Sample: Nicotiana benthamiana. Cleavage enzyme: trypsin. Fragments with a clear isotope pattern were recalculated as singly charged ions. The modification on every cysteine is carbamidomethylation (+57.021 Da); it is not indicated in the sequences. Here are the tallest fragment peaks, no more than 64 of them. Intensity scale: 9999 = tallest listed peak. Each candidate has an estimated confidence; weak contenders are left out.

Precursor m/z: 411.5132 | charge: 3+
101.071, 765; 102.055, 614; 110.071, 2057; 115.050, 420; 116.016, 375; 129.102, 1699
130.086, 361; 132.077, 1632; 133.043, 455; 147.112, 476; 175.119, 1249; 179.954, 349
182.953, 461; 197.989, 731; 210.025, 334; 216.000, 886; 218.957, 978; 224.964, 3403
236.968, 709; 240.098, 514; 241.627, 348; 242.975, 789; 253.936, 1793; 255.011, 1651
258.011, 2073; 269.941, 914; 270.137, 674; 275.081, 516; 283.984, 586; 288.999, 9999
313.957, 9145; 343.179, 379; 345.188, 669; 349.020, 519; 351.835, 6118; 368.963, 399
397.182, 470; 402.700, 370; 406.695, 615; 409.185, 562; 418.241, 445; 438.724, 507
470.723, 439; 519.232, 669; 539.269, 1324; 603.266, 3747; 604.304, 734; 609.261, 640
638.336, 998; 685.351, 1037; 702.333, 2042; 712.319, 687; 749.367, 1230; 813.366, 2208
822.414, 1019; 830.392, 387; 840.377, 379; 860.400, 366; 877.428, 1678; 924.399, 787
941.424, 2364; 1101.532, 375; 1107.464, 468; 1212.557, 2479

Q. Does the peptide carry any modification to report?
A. Yes, the peptide has oxidation on M8.

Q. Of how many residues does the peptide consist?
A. 10 amino acid residues.

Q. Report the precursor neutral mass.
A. 1231.518 Da, found by subtracting 1.00728 from the m/z and multiplying the difference by 3.

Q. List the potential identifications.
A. NCQQVGHM[+15.9949]SR
Assignment confidence: confident, 99%

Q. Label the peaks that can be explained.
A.
175.119	y1
409.185	y3
603.266	y5
702.333	y6
830.392	y7
275.081	b2
345.188	y3-CH4SO
539.269	y5-CH4SO
638.336	y6-CH4SO
813.366	y7-NH3
406.695	y7-H2O++
941.424	y8-NH3
470.723	y8-H2O++
101.071	Imm-Q
110.071	Imm-H
133.043	Imm-C(cam)

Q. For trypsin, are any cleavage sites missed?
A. No, none.

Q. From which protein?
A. Zinc finger protein GIS2-like isoform X1 (LOC104228369, A0A1U7WY08, Nicotiana sylvestris), residues 217 to 226 (shared; other genes: 2).

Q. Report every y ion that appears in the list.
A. y1, y3, y5, y6 and y7.